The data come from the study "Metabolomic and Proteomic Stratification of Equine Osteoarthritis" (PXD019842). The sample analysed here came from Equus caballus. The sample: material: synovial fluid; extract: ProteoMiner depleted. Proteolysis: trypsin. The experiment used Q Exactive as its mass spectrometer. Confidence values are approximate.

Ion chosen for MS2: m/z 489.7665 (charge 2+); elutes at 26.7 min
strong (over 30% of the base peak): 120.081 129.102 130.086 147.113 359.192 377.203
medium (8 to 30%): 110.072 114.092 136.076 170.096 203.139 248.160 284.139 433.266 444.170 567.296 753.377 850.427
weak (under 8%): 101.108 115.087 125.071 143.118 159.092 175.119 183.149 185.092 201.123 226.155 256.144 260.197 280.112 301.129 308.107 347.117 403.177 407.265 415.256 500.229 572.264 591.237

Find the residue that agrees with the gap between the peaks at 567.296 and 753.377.
The step is 186.081; tryptophan (W) has residue mass 186.079 and matches it.

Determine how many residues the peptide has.
The peptide is 7 residues long.

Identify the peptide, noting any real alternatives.
KPWC[+57.0215]FIK
Confidence: 99%

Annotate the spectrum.
- y1, 147.113
- y2, 260.197
- y3, 407.265
- y4, 567.296
- y5, 753.377
- y6, 850.427
- b2, 226.155
- b4, 572.264
- y1-H2O, 129.102
- y1-NH3, 130.086
- a1, 101.108
- internal-PWC[+57.0215], 444.170
- internal-PWC[+57.0215]F, 591.237
- Imm-F, 120.081
- Imm-W, 159.092

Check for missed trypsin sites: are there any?
No missed cleavages.

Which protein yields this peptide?
Factor VII-activating protease (HABP2, A0A5F5PJC3), residues 213 to 219.

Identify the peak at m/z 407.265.
m/z 407.265 is labelled y3, which refers to the last 3 residues (FIK), charge 1+.

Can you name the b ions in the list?
b2 and b4.